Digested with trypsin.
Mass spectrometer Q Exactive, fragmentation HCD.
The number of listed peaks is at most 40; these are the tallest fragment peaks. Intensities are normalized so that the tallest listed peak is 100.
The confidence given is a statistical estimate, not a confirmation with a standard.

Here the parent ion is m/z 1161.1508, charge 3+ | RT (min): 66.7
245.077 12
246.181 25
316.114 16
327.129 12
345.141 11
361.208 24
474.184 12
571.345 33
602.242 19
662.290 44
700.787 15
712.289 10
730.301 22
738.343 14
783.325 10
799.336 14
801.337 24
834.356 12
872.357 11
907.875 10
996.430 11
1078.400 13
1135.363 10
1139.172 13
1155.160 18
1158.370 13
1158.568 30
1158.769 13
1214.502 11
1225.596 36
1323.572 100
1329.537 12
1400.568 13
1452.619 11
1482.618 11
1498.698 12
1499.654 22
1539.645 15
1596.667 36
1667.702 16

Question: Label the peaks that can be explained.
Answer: 246.181 (y2 +VK), 361.208 (y3 +D), 571.345 (y5 +PI), 738.343 (y6 +S[Phospho]), 996.430 (y8 +EE), 1323.572 (y11 +PTE), 662.290 (y11^2+), 1452.619 (y12 +E), 1539.645 (y13 +S), 1596.667 (y14 +G), 1667.702 (y15 +A), 834.356 (y15^2+), 345.141 (b3 +ESQ), 474.184 (b4 +E), 602.242 (b5 +Q), 730.301 (b6 +Q), 801.337 (b7 +A), 1214.502 (b11), 1329.537 (b12 +D), 1400.568 (b13 +A), 1225.596 (y11-H3PO4), 1498.698 (y14-H3PO4), 327.129 (b3-H2O), 712.289 (b6-H2O), 783.325 (b7-H2O), 1482.618 (b14-NH3), 245.077 (int(DE)), 316.114 (int(DEA))

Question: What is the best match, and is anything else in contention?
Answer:
1. ESQEQQANNNADAVDEAAGSEPTEEES[Phospho]PIDVK, 99%

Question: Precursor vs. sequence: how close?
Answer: That is an error of -0.6 ppm, since the calculated m/z is 1161.1515.